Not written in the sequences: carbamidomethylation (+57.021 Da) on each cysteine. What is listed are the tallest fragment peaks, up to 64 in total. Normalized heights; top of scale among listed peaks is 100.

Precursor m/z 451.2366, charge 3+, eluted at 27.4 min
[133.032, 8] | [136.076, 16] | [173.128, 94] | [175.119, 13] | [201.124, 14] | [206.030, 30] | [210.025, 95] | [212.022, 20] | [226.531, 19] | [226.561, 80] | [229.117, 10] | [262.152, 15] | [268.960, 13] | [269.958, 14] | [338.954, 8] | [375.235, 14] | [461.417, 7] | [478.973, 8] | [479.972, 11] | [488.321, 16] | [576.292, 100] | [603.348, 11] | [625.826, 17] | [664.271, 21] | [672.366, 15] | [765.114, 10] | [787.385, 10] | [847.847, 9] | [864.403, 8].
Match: TVYRNDDLISR
Confidence in the match: 0.99
Elemental formula: C57H94N18O20
Precursor error: -0.9 ppm
Matched intensity: 45%
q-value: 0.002
Taxon: Fervidobacterium gondwanense
Order not shown by the fragments: Y3-D6
Fragment assignments: 136.076 Imm-Y | 173.128 a2 | 175.119 y1 | 201.124 b2 | 229.117 internal-DL | 262.152 y2 | 375.235 y3 | 488.321 y4 | 576.292 y9++ | 603.348 y5 | 625.826 y10++

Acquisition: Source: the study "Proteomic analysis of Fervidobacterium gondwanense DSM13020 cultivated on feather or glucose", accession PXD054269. The sample was sourced from Fervidobacterium gondwanense DSM 13020. Protein cleavage by trypsin. Which instrument? Orbitrap Exploris 480.